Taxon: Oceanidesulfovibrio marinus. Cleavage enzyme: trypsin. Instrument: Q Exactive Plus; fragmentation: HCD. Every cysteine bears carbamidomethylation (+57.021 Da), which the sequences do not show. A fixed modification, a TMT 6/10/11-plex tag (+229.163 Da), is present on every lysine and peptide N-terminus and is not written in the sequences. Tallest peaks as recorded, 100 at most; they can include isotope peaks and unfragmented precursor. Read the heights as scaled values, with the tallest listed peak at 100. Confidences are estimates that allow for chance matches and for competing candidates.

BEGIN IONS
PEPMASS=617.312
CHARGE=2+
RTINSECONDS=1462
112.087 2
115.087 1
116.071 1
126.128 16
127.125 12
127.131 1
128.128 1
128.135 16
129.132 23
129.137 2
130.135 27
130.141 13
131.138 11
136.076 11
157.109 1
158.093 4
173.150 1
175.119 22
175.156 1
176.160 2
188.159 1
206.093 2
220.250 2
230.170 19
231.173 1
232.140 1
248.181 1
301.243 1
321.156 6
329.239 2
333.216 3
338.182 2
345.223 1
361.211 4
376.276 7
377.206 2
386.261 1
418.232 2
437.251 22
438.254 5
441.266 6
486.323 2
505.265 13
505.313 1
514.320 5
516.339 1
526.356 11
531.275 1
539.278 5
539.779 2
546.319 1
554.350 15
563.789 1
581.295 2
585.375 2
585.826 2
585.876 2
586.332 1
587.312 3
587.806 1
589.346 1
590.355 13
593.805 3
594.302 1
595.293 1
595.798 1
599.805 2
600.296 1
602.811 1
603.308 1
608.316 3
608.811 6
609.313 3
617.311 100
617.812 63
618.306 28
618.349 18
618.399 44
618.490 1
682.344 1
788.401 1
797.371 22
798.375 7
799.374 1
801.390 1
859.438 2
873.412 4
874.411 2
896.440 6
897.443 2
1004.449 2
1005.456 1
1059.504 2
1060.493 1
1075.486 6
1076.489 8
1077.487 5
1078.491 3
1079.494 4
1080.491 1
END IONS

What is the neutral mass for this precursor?
Using (m/z − 1.00728) × 2, the mass is 1232.609 Da.

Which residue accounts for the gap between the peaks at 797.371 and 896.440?
The spacing comes out at 99.069. That corresponds to valine (V), residue mass 99.068.

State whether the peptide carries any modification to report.
No reportable modification.

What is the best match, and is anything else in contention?
MGYTDVYR
Confidence in the match: high, 99%

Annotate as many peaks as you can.
617.311 p 2+, 617.812 p 2+ M+1, 130.135 reporter, 129.132 reporter, 175.119 y(1), 437.251 y(3), 797.371 b(5), 230.170 cleaved tag, 128.135 reporter, 126.128 reporter, 130.141 reporter, 127.125 reporter, 136.076 imm. Y, 131.138 reporter, 798.375 b(5) M+1, 321.156 y(2)-NH3, 896.440 b(6), 438.254 y(3) M+1, 361.211 b(1), 158.093 y(1)-NH3, 873.412 y(7), 333.216 a(1), 897.443 b(6) M+1, 581.295 b(3), 1059.504 b(7), 112.087 imm. R-NH3, 338.182 y(2), 129.137 reporter, 418.232 b(2), 874.411 y(7) M+1, 799.374 b(5) M+2, 682.344 b(4), 127.131 reporter, 157.109 y(1)-H2O, 231.173 cleaved tag M+1, 128.128 reporter

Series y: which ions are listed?
y1, y2, y3 and y7.

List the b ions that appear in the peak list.
b1, b2, b3, b4, b5, b6 and b7.

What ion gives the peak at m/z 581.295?
m/z 581.295 = b(3); the first 3 residues (MGY), charge 1+.

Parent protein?
Rhodanese-like domain-containing protein (DQK91_13555, A0A6P1ZDV7), residues 149 to 156.